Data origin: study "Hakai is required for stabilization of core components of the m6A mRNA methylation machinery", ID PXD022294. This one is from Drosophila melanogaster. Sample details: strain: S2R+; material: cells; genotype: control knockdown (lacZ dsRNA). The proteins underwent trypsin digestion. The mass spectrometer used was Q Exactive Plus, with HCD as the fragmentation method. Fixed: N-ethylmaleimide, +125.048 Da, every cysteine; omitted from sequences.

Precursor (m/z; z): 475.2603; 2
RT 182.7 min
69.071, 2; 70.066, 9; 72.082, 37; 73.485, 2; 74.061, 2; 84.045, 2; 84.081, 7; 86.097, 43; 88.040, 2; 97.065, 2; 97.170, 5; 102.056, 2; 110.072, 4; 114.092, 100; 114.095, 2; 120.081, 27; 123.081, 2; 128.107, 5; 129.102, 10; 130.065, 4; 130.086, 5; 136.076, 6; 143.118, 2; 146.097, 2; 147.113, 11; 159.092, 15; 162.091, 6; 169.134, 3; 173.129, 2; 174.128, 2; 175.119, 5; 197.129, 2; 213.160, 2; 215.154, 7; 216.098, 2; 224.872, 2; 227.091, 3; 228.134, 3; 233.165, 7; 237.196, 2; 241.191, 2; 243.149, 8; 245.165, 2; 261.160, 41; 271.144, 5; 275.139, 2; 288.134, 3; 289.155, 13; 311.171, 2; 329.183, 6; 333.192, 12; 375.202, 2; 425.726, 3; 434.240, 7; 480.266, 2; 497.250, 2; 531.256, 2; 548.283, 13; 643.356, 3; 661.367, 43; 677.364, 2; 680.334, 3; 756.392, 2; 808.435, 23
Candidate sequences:
1. [+42.0106]-VFLNTWK - 0.80
What each peak is:
m/z 147.113: y1
m/z 333.192: y2
m/z 434.240: y3
m/z 548.283: y4
m/z 661.367: y5
m/z 808.435: y6
m/z 289.155: b2
m/z 129.102: y1-H2O
m/z 130.086: y1-NH3
m/z 531.256: y4-NH3
m/z 643.356: y5-H2O
m/z 271.144: b2-H2O
m/z 114.092: a1
m/z 261.160: a2
m/z 216.098: NT internal
m/z 228.134: LN internal
m/z 288.134: TW internal
m/z 311.171: LNT-H2O internal
m/z 329.183: LNT internal
m/z 375.202: FLN internal
m/z 72.082: imm(V)
m/z 74.061: imm(T)
m/z 84.081: imm(K-NH3)
m/z 86.097: imm(L/I)
m/z 120.081: imm(F)
m/z 159.092: imm(W)